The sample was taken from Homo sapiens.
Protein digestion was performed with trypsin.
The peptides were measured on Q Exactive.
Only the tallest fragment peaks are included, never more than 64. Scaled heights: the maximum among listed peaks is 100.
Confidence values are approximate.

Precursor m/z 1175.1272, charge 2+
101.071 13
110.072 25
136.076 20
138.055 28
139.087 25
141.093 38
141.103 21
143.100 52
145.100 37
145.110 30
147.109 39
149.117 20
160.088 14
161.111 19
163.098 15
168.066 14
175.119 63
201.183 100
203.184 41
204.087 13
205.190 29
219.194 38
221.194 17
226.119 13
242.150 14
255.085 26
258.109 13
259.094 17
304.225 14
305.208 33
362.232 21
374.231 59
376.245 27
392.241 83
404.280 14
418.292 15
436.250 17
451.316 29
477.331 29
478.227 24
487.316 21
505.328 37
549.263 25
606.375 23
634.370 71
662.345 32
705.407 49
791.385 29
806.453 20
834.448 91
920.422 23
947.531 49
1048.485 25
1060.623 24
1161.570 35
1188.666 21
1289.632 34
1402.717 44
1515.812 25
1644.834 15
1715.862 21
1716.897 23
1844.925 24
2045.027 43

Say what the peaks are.
101.071 Q immonium, 175.119 y1, 242.150 internal LQ, 258.109 internal QE, 259.094 internal EE, 392.241 b1, 477.331 a2, 478.227 y4, 487.316 b2-H2O, 505.328 b2, 549.263 y5, 606.375 a3, 634.370 b3, 662.345 y6, 705.407 b4, 791.385 y7, 806.453 a5, 834.448 b5, 920.422 y8, 947.531 b6, 1048.485 y9, 1060.623 b7, 1161.570 y10, 1188.666 b8, 1289.632 y11, 1402.717 y12, 1515.812 y13, 1644.834 y14, 1715.862 y15, 1844.925 y16

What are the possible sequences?
* [+304.2054]-SLEAEILQLQEELASSER (prob. 99%)

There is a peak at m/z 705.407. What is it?
m/z 705.407, ion b4, the first 4 residues (SLEA), charge 1+.

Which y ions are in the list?
y1, y4, y5, y6, y7, y8, y9, y10, y11, y12, y13, y14, y15 and y16.